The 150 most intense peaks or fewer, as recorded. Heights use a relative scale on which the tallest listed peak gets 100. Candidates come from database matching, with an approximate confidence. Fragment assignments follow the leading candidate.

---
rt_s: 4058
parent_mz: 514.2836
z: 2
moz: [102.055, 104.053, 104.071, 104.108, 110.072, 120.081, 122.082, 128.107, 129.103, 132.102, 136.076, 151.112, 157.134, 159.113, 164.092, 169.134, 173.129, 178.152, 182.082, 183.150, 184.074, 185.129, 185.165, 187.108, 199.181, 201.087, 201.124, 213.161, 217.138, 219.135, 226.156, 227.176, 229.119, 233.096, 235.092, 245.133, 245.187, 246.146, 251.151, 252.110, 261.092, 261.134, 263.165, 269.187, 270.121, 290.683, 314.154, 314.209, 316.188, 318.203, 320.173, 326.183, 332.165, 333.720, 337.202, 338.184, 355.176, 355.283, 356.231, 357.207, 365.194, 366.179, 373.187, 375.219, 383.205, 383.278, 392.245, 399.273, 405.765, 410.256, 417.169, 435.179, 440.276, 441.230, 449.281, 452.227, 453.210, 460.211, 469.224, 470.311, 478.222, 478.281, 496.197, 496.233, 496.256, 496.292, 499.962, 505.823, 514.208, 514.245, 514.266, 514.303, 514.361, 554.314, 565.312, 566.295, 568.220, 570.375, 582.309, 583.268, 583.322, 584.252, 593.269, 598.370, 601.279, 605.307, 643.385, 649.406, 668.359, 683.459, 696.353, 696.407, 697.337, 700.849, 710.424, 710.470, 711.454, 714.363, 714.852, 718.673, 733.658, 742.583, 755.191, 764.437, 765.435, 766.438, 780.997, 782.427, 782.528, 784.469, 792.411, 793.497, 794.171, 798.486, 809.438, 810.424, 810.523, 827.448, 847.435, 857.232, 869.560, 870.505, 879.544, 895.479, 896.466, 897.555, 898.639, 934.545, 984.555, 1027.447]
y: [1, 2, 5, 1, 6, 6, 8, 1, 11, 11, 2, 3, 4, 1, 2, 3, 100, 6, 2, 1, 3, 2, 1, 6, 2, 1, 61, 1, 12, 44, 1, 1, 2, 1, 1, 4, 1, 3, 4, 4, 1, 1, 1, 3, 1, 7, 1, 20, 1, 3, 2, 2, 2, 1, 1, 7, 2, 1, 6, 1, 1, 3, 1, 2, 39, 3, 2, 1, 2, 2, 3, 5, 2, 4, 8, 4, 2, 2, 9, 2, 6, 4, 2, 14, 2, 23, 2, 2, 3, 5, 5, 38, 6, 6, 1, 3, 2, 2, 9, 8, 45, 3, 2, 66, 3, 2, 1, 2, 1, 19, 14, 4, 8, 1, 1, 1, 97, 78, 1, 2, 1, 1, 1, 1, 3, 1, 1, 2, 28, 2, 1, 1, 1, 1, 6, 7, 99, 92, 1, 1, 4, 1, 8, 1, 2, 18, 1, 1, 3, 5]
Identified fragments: immonium M = 104.053; immonium H = 110.072; y1 = 132.102; a2 = 173.129; int(LL-CO) = 199.181; b2 = 201.124; int(LM-CO) = 217.138; int(LL) = 227.176; y2-NH3 = 229.119; int(LM) = 245.133; y2 = 246.146; int(IH) = 251.151; int(HN) = 252.110; int(LMS-H2O) = 314.154; b3 = 314.209; int(SIH-H2O) = 320.173; int(LMS) = 332.165; int(SIH) = 338.184; y3-H2O = 365.194; y3-NH3 = 366.179; y3 = 383.205; int(SIHN) = 452.227; int(MSIH) = 469.224; y4-H2O = 478.281; y4 = 496.292; y5-H2O = 565.312; y5-NH3 = 566.295; y5 = 583.322; y6-H2O = 696.353; y6-NH3 = 697.337; y6 = 714.363; b7 = 782.427; y7-H2O = 809.438; y7-NH3 = 810.424; y7 = 827.448; b8 = 896.466
Match: SLLMSIHNI, very strong
PTMs: none; Calculated monoisotopic mass: 1026.5532 Da; Share of listed intensity explained: 46%; Backbone bonds with an ion: 7 of 8; Observed mass: 1026.553 Da; Order taken from the database: S1-L2

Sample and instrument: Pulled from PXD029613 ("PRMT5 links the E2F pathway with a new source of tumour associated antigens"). Sample origin: Homo sapiens. Sample details: strain: HCT116; material: colon cancer cells. Digestion protocol: none (no protease). The data come from Orbitrap Fusion Lumos.